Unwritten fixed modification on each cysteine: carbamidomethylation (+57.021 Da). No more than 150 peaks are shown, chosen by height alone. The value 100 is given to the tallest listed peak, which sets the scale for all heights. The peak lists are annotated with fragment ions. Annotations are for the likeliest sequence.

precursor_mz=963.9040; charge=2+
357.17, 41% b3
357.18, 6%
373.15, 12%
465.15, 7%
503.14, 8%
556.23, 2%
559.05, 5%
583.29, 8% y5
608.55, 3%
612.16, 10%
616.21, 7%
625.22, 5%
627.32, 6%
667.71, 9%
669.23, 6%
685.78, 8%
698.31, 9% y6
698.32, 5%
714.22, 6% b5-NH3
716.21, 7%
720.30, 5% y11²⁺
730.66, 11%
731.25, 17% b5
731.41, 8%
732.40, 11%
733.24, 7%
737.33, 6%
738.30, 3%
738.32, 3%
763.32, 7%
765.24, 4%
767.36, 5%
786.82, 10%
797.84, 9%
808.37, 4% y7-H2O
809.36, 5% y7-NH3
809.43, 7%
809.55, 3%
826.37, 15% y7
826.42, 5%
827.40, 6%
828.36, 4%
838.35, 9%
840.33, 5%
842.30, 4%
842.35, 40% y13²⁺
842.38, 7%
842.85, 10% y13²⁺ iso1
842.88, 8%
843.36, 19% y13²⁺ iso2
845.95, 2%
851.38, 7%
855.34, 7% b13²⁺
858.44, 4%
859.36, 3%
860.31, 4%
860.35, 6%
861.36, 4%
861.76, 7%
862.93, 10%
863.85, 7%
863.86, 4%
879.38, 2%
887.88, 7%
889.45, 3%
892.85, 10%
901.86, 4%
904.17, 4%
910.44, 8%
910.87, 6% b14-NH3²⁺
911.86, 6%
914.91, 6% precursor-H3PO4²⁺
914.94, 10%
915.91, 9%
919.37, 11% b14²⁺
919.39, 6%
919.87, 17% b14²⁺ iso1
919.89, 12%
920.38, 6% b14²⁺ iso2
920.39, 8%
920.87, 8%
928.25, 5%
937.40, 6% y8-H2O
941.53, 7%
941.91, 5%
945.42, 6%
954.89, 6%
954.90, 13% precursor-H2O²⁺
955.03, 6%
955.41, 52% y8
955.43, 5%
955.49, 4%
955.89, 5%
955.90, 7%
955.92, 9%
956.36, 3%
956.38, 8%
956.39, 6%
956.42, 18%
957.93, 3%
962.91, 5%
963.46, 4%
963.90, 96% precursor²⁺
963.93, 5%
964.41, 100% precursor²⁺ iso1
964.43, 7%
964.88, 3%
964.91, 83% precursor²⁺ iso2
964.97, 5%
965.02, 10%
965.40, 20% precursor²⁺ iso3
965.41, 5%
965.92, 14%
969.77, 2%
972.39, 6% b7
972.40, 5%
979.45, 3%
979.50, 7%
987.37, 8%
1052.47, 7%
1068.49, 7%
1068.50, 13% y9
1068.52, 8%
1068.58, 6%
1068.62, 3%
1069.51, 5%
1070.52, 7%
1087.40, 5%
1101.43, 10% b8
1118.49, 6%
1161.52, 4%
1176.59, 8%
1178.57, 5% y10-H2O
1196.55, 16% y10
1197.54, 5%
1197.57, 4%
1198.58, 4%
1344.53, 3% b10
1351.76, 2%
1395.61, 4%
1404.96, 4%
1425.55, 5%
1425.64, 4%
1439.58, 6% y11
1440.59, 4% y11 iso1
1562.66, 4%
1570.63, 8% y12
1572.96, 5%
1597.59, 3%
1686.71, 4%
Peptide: NELMY(+79.97)QLEQDHDLQA, confident, 99%
Chemical formula: C78H120N21O32PS | Calculated monoisotopic mass: 1925.7867 Da | Intensity explained: 49% | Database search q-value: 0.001 | Protein's organism: Homo sapiens | Precursor neutral mass: 1925.793 Da | Specificity: one end was not made by the enzyme | Order not shown by the fragments: N1-E2, H11-L13

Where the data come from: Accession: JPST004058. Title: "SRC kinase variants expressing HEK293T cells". Sample from Homo sapiens. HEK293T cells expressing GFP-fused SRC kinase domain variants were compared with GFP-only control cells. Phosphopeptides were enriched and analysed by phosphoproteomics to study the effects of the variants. Experimental condition: strain: HEK293T; material: cell lysate; extract: TiO2 phosphopeptide enrichment. Enzyme: trypsin.